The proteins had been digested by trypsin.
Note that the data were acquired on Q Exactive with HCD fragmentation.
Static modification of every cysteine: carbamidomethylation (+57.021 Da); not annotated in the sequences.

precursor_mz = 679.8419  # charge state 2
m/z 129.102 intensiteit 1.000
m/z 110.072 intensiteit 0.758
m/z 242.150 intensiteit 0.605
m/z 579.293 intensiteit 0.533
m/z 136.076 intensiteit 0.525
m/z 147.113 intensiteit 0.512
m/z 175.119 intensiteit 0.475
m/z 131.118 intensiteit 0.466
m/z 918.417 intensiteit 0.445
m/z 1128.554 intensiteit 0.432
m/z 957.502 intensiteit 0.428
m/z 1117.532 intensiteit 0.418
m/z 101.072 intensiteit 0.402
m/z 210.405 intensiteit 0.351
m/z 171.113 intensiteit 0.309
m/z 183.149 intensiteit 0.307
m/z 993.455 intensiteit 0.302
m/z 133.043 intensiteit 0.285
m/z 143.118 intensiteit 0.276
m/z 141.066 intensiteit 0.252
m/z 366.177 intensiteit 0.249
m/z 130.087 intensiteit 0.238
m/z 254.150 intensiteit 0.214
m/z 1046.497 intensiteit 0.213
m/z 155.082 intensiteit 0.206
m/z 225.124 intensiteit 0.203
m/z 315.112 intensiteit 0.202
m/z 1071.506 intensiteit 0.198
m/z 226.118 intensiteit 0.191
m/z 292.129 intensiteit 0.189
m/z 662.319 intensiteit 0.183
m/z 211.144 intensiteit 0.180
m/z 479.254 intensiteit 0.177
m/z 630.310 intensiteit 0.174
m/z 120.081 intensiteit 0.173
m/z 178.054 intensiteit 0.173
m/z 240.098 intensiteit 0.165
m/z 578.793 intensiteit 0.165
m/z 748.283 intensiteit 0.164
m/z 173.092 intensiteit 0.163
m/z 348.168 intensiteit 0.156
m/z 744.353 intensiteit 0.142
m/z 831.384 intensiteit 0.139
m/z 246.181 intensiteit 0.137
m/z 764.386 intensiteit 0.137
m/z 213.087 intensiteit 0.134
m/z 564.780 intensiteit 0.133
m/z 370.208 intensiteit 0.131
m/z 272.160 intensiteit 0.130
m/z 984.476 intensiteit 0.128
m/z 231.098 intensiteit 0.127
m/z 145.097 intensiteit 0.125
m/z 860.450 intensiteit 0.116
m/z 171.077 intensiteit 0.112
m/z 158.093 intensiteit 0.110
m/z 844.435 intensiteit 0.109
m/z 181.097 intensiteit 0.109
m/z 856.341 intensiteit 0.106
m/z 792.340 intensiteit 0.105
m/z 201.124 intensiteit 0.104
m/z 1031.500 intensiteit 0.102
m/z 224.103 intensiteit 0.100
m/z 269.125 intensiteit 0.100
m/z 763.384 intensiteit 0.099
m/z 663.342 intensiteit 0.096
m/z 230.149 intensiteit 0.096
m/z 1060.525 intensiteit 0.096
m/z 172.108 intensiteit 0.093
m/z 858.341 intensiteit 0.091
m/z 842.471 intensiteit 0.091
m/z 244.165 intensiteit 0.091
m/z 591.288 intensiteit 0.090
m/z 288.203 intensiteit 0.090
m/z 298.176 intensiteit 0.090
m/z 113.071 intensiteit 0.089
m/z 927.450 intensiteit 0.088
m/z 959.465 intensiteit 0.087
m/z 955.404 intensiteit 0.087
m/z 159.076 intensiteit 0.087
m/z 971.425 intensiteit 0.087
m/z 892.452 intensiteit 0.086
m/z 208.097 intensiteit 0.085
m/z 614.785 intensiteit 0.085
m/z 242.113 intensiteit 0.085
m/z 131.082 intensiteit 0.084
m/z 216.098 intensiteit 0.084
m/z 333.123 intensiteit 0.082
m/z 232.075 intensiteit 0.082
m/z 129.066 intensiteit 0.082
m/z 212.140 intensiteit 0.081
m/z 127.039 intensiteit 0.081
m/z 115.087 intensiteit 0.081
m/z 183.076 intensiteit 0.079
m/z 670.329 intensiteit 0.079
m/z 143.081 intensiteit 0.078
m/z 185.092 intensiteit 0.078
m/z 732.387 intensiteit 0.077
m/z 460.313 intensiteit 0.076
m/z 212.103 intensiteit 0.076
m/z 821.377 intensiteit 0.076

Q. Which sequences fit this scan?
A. LQASDSCHSLLK (prob. 99%)

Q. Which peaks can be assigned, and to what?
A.
129.102: y1-H2O
110.072: Imm-H
242.150: b2
147.113: y1
1117.532: y10
101.072: Imm-Q
133.043: Imm-C(cam)
130.087: y1-NH3
1046.497: y9
225.124: b2-NH3
844.435: y7
959.465: y8
614.785: y11-NH3++
460.313: y4

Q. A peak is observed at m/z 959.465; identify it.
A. The identity of the m/z 959.465 peak is y8: the last 8 residues (DSCHSLLK), charge 1+.

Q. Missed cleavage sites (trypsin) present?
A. None present.

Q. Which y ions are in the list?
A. y1, y4, y7, y8, y9 and y10.

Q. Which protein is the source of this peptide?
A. Reverse transcriptase domain-containing protein (A0A1I8I7C3), residues 1004 to 1015 (shared; other genes: 5).